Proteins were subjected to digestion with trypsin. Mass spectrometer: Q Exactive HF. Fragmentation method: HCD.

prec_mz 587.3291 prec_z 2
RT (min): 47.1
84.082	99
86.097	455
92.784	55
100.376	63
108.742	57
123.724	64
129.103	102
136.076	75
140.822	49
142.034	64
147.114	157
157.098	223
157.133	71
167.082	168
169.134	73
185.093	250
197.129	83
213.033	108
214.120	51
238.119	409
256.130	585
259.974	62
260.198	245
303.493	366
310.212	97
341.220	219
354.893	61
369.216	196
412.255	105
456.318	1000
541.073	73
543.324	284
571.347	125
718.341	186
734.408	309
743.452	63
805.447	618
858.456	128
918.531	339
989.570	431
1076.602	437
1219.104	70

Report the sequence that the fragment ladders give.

A neutral mass of 1172.644 Da follows from the precursor at m/z 587.3291 with charge 2+.

Reading the y ions from the C-terminus, with water plus a proton (19.018) as the start:
y1 147.114: +128.096 = K
y2 260.198: +113.084 = L/I
y4 456.318: +196.120 = a gap (could be P + V, in either order)
y5 571.347: +115.029 = D
y6 734.408: +163.061 = Y
y7 805.447: +71.039 = A
y8 918.531: +113.084 = L/I
y9 989.570: +71.039 = A
y10 1076.602: +87.032 = S
Whole peptide (MH+) minus the last y ion: 97.05 = P

Reading the b ions from the N-terminus, with a proton (1.007) as the start:
b2 185.093: +184.086 = a gap (could be P + S, in either order)
b3 256.130: +71.037 = A
b4 369.216: +113.086 = L/I
b(n) 718.341: +349.125 = a gap (could be W + Y, in either order)

So far the sequence reads PSALAYD<gap 196.120>LK, with masses in place of the unread parts. L = Leu or Ile.

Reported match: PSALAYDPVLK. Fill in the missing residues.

PV weighs 196.121, for the gap of 196.120.
Total: 1172.644 Da calculated, 1172.644 Da from the precursor.

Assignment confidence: near certain, 99%
Fragment ions: 84.082 -> immonium K-17, 86.097 -> immonium L/I, 129.103 -> y1-18, 136.076 -> immonium Y, 147.114 -> y1, 157.098 -> a2, 167.082 -> b2-18, 169.134 -> int. PV-28, 185.093 -> b2, 197.129 -> int. PV, 238.119 -> b3-18, 256.130 -> b3, 260.198 -> y2, 310.212 -> int. PVL, 341.220 -> a4, 369.216 -> b4, 456.318 -> y4, 571.347 -> y5, 718.341 -> b7, 734.408 -> y6, 805.447 -> y7, 918.531 -> y8, 989.570 -> y9, 1076.602 -> y10